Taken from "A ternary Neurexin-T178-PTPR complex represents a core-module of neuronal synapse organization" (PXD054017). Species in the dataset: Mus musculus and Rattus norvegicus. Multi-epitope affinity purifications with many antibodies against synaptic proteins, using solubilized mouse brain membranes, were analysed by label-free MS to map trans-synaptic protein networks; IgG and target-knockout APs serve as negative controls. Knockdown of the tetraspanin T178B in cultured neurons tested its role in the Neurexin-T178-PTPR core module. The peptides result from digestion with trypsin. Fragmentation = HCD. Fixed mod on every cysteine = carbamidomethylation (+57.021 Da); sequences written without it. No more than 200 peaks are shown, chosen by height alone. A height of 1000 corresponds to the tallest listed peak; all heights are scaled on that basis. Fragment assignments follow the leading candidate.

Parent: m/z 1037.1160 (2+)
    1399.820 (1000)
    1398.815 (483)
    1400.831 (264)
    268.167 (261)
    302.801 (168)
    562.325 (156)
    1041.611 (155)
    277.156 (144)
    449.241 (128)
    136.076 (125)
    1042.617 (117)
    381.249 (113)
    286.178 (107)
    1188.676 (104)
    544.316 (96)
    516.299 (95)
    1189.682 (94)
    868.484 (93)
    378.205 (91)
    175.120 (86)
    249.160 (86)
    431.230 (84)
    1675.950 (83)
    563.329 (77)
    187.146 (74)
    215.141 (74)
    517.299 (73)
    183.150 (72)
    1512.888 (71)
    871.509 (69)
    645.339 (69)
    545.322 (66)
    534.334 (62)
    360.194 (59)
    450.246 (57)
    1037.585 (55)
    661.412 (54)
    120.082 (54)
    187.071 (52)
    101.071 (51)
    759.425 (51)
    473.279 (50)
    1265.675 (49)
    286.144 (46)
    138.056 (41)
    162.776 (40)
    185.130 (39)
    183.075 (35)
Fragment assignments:
175.12 → y1 +R
516.30 → y4 +NVQ
645.34 → y5 +E
871.51 → y7 +LI
1041.61 → y9 +GL
1188.68 → y10 +F
1398.82 → y12 +PL
185.13 → b2 +IA
286.18 → b3 +T
562.33 → b5 +LY
268.17 → b3-H2O
381.25 → b4-H2O
544.32 → b5-H2O
534.33 → a5
187.15 → TL-CO internal
215.14 → TL internal
249.16 → LY-CO internal
277.16 → LY internal
360.19 → TLY-H2O internal
378.21 → TLY internal
449.24 → ATLY internal
101.07 → Q immonium
120.08 → F immonium
136.08 → Y immonium
450.25 → ATLY internal M+1
545.32 → b5-H2O M+1
563.33 → b5 M+1
1042.62 → y9 M+1
1189.68 → y10 M+1
Peptide call: IATLYLPLFGLLIENVQR
Probability correct: 98%
Close rivals: nothing close
Formula: C99H161N23O25 | Mass error: +6.8 ppm | Share of listed intensity explained: 57% | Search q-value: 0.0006 | Observed mass: 2072.217 Da | Order not shown by the fragments: I1-A2, L4-Y5, P7-L8, G10-L11, N15-Q17